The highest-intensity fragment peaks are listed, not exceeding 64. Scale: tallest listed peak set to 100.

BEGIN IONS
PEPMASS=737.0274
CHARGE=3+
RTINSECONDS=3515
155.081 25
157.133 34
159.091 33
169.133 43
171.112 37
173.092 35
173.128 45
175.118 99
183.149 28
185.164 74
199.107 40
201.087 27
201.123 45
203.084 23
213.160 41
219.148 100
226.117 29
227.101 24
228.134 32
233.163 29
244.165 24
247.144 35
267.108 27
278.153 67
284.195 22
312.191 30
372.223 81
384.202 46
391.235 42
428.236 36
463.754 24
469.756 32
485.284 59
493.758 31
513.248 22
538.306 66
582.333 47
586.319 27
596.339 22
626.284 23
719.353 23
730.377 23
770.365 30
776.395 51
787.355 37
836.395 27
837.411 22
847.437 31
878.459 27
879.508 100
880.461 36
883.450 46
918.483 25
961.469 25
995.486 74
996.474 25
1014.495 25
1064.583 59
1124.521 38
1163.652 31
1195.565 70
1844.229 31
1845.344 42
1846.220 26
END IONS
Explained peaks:
m/z 278.153: y2
m/z 391.235: y3
m/z 538.306: y4
m/z 880.461: y7
m/z 995.486: y8
m/z 1124.521: y9
m/z 1195.565: y10
m/z 247.144: b2
m/z 384.202: b3
m/z 513.248: b4
m/z 883.450: b7
m/z 1014.495: b8
m/z 836.395: b14^2
m/z 219.148: a2
Interpretation: FVHEKEIMAEDDQVFLMK 0.99
Elemental formula: C99H153N23O30S2
Calculated monoisotopic mass: 2208.0595 Da
Precursor mass error: +0.4 ppm
Cleavages seen: 11 of 17
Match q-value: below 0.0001
Protein: Cytoplasmic dynein 1 light intermediate chain 1 (DYNC1LI1, Q9Y6G9)
Taxon: Homo sapiens
Neutral mass: 2208.060 Da
Order not fixed by the main ion series: F1-V2, K5-I7, D12-V14, M17-K18

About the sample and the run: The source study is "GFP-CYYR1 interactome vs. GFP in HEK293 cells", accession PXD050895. The specimen is from Homo sapiens. Sample conditions: strain: HEK293; material: cell lysate; extract: GFP-Trap affinity pull-down. Proteins were cut into peptides with trypsin. Run on Q Exactive HF-X, fragmented with HCD.